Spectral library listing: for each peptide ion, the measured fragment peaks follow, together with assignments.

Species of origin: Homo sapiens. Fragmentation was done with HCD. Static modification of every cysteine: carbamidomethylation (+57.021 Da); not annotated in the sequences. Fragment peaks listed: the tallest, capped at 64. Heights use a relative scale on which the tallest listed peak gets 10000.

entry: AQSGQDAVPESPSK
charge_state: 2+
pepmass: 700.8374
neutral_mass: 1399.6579
peak_mz: [129.10, 130.09, 145.06, 147.11, 166.05, 183.08, 185.09, 199.07, 200.10, 216.14, 227.10, 234.15, 238.08, 252.10, 256.00, 266.98, 270.11, 273.12, 274.01, 284.01, 286.14, 287.14, 297.03, 306.99, 308.99, 313.03, 313.19, 314.14, 315.04, 331.20, 344.16, 370.14, 388.15, 400.22, 418.23, 424.15, 441.18, 446.36, 454.20, 459.19, 471.99, 472.21, 496.99, 499.18, 507.97, 516.23, 520.99, 529.26, 539.00, 540.24, 552.21, 558.25, 569.23, 570.22, 623.26, 626.32, 644.33, 739.34, 743.40, 814.43, 929.46, 1040.49, 1114.54, 1201.57]
ab: [344, 135, 130, 311, 970, 1666, 161, 145, 1835, 260, 292, 434, 125, 412, 272, 161, 161, 493, 323, 986, 137, 464, 346, 120, 353, 135, 435, 534, 3037, 2717, 275, 164, 434, 640, 2681, 163, 294, 213, 131, 165, 693, 128, 820, 117, 135, 166, 283, 146, 303, 304, 416, 362, 141, 489, 131, 834, 10000, 286, 979, 457, 920, 130, 610, 914]
annotation: ["y1-H2O", "y1-NH3", "int. SG", "y1", null, "b2-NH3", "int. SP", null, "b2", "y2-H2O", "int. PE", "y2", null, null, null, null, "b3-NH3", "int. QSG", null, null, "int. DAV", "b3", null, null, null, null, "y3-H2O", "int. PES", null, "y3", "b4", null, "int. SGQD", "y4-H2O", "y4", null, null, null, "b5-H2O", null, null, "b5", null, null, null, null, null, "y10++", null, null, null, null, "b6-H2O", "b6-NH3", null, "y6-H2O", "y6", "b8-H2O", "y7", "y8", "y9", "y10-NH3", "y11", "y12"]
Posterior probability: 99%

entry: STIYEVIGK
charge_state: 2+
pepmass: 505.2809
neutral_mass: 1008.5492
peak_mz: [116.07, 129.10, 130.09, 136.08, 143.08, 147.11, 161.09, 171.08, 185.16, 186.12, 187.11, 187.14, 189.09, 197.13, 201.12, 204.13, 213.16, 215.14, 229.12, 249.16, 256.17, 265.12, 277.15, 284.16, 293.11, 299.21, 302.17, 317.22, 342.20, 392.18, 406.20, 411.24, 416.29, 449.20, 477.27, 496.28, 519.28, 527.32, 534.29, 545.33, 558.25, 562.29, 576.27, 590.36, 618.35, 657.32, 675.35, 690.38, 708.39, 821.47, 922.52, 932.52]
ab: [2302, 753, 288, 946, 2172, 527, 2524, 961, 186, 533, 159, 1067, 2617, 322, 185, 3269, 125, 233, 355, 1262, 583, 378, 955, 2163, 2372, 116, 252, 3335, 188, 2817, 1490, 266, 1884, 157, 717, 576, 160, 496, 104, 3127, 249, 234, 110, 160, 281, 203, 105, 152, 10000, 4746, 203, 181]
annotation: [null, "y1-H2O", "y1-NH3", "imm. Y", null, "y1", "a2", "b2-H2O", "int. VI-CO", "y2-H2O", "y2-NH3", "int. TI-CO", "b2", "int. TI-H2O", "int. EV-CO", "y2", "int. VI", "int. TI", "int. EV", "int. IY-CO", null, "int. YE-CO", "int. IY", "b3-H2O", "int. YE", "y3-H2O", "b3", "y3", "int. EVI", "int. YEV", "int. IYE", "y7++", "y4", null, null, "precursor-H2O++", null, "y5-H2O", null, "y5", null, null, "b5-H2O", null, null, null, null, "y6-H2O", "y6", "y7", "y8", null]
Posterior probability: 99%

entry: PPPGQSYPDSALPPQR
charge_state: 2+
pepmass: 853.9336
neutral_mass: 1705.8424
peak_mz: [126.06, 126.06, 126.68, 128.69, 136.26, 167.12, 195.11, 195.53, 199.12, 283.14, 284.01, 294.95, 329.85, 369.76, 380.19, 477.25, 480.26, 496.01, 497.29, 506.24, 506.31, 509.99, 533.23, 630.29, 667.95, 756.88, 757.38, 764.32, 768.44, 805.41, 842.37, 857.50, 939.43, 972.26, 980.52, 1050.40, 1143.59, 1210.59, 1230.62, 1231.63, 1415.67, 1512.74]
ab: [1111, 101, 102, 109, 136, 384, 401, 216, 195, 349, 411, 743, 199, 219, 213, 275, 412, 202, 3338, 248, 205, 1065, 244, 286, 282, 1317, 1528, 227, 2003, 10000, 333, 247, 757, 308, 2441, 270, 444, 338, 335, 819, 285, 2287]
annotation: [null, null, null, null, null, "a2", "b2", null, null, "int. PGQ", null, null, null, null, "int. PPGQ", "b5", "y4-NH3", null, "y4", null, null, null, null, "int. PPGQSY", null, "y14++", "y14++ isotope", null, "y7", "y15++", null, null, "b9", null, "y9", null, "y10", null, "y11", null, null, "y14"]
Posterior probability: 99%

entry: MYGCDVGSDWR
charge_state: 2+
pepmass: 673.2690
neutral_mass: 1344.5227
peak_mz: [101.07, 102.06, 104.05, 110.07, 120.08, 129.10, 130.06, 130.09, 133.04, 136.08, 143.12, 146.06, 147.11, 148.08, 157.13, 159.09, 173.13, 175.12, 183.15, 185.13, 185.16, 186.12, 187.11, 193.10, 199.18, 201.12, 211.14, 213.16, 221.09, 222.09, 242.08, 244.16, 267.12, 276.06, 295.11, 333.09, 344.17, 352.13, 353.13, 359.20, 361.20, 369.16, 381.12, 476.22, 496.15, 563.25, 603.25, 612.74, 620.28, 640.30, 717.34, 719.35, 797.33, 834.37, 910.43, 961.40, 994.40, 1028.48, 1051.42, 1053.42, 1107.51, 1108.52, 1143.51, 1214.49]
ab: [630, 435, 2925, 1426, 876, 2783, 219, 626, 898, 4495, 267, 402, 1040, 271, 374, 612, 2163, 1924, 455, 227, 1384, 254, 211, 485, 469, 934, 441, 549, 240, 2632, 254, 493, 10000, 467, 1815, 940, 224, 1122, 202, 212, 7163, 207, 438, 447, 682, 260, 226, 245, 4434, 557, 206, 2571, 214, 2742, 205, 201, 1360, 466, 7578, 695, 224, 596, 556, 1226]
annotation: [null, null, "imm. M", null, null, null, null, null, "imm. C(cam)", "imm. Y", null, null, null, null, null, "imm. W", null, "y1", null, null, null, null, null, "int. YG-CO", null, null, null, null, "int. YG", null, null, null, "a2", "int. CD", "b2", "int. GCD", "y2-NH3", "b3", null, null, "y2", null, "int. YGC", "y3", "int. YGCD", "y4", "y5-NH3", null, "y5", null, null, "y6", null, "y7", null, null, "y8", null, "y9", null, null, null, null, "y10"]
Posterior probability: 99%